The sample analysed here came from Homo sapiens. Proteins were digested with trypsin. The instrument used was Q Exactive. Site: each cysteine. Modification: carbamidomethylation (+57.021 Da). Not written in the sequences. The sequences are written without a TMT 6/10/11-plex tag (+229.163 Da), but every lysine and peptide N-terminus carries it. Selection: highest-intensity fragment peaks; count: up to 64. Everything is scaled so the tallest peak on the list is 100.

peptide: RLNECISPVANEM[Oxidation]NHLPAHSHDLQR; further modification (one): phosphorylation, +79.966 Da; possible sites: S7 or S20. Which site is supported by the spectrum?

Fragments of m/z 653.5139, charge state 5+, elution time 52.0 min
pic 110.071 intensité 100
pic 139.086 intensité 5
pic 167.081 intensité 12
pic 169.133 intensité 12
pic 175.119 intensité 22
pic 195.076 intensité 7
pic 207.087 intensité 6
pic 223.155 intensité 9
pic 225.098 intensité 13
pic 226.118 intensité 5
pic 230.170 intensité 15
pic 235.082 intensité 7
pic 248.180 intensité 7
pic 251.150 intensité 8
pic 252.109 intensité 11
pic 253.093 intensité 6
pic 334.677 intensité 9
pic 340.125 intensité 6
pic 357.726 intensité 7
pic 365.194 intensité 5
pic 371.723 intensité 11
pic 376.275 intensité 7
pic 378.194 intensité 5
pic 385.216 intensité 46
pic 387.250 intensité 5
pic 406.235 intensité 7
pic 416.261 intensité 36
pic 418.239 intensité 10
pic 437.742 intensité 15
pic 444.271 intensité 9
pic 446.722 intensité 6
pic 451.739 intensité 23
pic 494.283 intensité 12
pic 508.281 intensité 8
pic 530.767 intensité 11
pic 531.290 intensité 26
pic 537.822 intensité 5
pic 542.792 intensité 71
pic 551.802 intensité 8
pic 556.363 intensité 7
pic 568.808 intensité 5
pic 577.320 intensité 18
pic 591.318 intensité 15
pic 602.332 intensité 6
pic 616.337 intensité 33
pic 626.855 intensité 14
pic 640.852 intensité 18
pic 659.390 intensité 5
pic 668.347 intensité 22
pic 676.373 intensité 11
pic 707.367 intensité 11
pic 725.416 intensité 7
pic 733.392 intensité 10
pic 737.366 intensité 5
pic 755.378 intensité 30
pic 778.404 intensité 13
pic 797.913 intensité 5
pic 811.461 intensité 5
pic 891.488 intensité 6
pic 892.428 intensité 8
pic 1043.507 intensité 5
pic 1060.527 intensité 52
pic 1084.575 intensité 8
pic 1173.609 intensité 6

The site is S7: RLNECIS[Phospho]PVANEM[Oxidation]NHLPAHSHDLQR. The site that agrees with y9 2+ at 530.767, y6 at 755.378 and y9 at 1060.527 is S7 and not S20.

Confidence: 99%
Peak annotations:
175.119 y1
416.261 y3
531.290 y4
668.347 y5
334.677 y5 2+
755.378 y6
378.194 y6 2+
446.722 y7 2+
1060.527 y9
530.767 y9 2+
1173.609 y10
371.723 b4 2+
451.739 b5 2+
508.281 b6 2+
737.366 y6-H2O
1043.507 y9-NH3
725.416 b4-NH3
1084.575 b7-H3PO4
542.792 b7-H3PO4 2+
591.318 b8-H3PO4 2+
640.852 b9-H3PO4 2+
676.373 b10-H3PO4 2+
733.392 b11-H3PO4 2+
797.913 b12-H3PO4 2+
207.087 int. HS-H2O
223.155 int. HL-CO
225.098 int. HS
251.150 int. HL
252.109 int. NH
253.093 int. HD
340.125 int. SHD
365.194 int. NHL
110.071 imm H
230.170 whole tag